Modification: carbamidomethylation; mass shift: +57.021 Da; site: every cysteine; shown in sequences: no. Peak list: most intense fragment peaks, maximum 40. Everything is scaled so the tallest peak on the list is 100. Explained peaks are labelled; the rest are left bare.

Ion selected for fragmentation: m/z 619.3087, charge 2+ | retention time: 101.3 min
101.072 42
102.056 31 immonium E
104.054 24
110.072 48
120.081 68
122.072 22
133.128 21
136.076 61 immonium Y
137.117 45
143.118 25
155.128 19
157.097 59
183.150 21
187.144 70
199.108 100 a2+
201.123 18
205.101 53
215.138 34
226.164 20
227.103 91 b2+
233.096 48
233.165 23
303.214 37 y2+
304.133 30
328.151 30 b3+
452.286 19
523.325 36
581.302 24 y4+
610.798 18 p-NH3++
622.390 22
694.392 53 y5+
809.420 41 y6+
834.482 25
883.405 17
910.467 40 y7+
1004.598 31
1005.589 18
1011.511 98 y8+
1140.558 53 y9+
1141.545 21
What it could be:
1. PETTDIYDRK - secure, 99%
Theoretical neutral mass: 1236.5986 Da | Precursor mass error: +3.4 ppm | Intensity explained: 43% | Bond coverage: 7 of 9 | Protein: Ras GTPase-activating-like protein IQGAP1 (IQGAP1, P46940)

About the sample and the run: Species sampled: Homo sapiens. The sample: material: cultured cells; method: SILAC triplex (light, medium, heavy), Q Exactive HCD DDA; mixed cell types: embryonic stem cells, embryonic stem cell-derived MSC, bone marrow-derived MSC; extract: cytosolic protein fraction; fraction: 2. Fragmentation was carried out by HCD.